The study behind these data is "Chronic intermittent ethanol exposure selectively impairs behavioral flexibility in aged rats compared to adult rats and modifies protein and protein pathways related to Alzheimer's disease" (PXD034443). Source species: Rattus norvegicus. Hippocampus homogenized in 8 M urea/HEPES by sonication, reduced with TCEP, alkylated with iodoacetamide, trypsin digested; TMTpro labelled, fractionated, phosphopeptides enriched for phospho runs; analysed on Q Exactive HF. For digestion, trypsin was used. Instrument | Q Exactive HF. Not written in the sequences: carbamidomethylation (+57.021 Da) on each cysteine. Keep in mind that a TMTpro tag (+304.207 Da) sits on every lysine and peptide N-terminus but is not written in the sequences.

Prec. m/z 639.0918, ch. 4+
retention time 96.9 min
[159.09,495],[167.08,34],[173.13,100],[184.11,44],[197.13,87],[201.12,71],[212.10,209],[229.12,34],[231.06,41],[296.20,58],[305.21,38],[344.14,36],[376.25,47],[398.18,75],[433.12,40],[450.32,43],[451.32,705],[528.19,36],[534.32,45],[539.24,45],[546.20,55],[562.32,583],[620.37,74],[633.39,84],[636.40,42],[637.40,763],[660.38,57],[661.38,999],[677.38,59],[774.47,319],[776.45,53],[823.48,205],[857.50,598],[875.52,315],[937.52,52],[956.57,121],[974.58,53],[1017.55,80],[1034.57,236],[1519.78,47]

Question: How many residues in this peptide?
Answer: Peptide length = 17 residues.

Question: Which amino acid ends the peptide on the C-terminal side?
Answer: The residue is lysine (K).

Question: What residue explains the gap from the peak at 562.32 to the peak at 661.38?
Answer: The two peaks differ by 99.06; this matches valine (V), residue mass 99.07.

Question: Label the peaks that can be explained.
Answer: 159.09 (W immonium), 173.13 (internal-TV-CO), 184.11 (internal-PN-CO), 201.12 (internal-TV), 212.10 (internal-PN), 229.12 (internal-EV), 231.06 (internal-DD), 305.21 (tag ion), 344.14 (internal-LDD), 376.25 (b1), 398.18 (internal-PNW), 433.12 (internal-DDSD), 451.32 (y1), 534.32 (a3), 562.32 (b3), 620.37 (y2-NH3), 633.39 (a4), 637.40 (y2), 661.38 (b4), 774.47 (b5), 823.48 (y3), 857.50 (b6-H2O), 875.52 (b6), 937.52 (y4), 956.57 (b7-H2O), 974.58 (b7), 1017.55 (y5-NH3), 1034.57 (y5), 1519.78 (b12)

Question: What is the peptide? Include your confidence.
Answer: AGEVITVLDDSDPNWWK
ID confidence: 0.99

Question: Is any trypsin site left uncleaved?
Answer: None were missed.

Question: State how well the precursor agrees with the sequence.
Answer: That is an error of -1.1 ppm, since the calculated m/z is 639.0925.